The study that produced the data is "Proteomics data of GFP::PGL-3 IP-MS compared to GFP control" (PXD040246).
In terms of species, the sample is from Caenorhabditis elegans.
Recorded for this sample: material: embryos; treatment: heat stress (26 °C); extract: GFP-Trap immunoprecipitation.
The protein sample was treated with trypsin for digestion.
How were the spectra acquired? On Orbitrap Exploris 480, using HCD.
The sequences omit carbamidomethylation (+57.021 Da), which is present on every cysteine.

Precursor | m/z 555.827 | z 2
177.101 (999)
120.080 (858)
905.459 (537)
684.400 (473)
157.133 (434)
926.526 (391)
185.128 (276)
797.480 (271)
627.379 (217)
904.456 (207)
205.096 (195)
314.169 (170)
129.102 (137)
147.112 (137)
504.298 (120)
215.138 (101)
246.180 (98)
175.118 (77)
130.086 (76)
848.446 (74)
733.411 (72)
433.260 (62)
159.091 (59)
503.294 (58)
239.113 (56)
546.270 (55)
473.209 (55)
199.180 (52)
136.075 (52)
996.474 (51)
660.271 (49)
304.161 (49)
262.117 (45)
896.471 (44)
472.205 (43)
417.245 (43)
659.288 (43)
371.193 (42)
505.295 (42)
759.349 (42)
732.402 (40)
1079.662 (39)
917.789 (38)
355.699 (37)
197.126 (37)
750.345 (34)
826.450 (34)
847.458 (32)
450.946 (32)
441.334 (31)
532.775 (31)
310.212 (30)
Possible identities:
1. AIEIGPILER (confidence 0.99)
Mods: none
Chemical formula: C50H87N13O15
Intensity explained: 33%
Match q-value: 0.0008
Organism: Caenorhabditis elegans
Order not fixed by the main ion series: A1-I2, P6-I7
Peak labels: 157.133 a2; 175.118 y1; 185.128 b2; 304.161 y2; 314.169 b3; 417.245 y3; 627.379 y5; 684.400 y6; 797.480 y7; 926.526 y8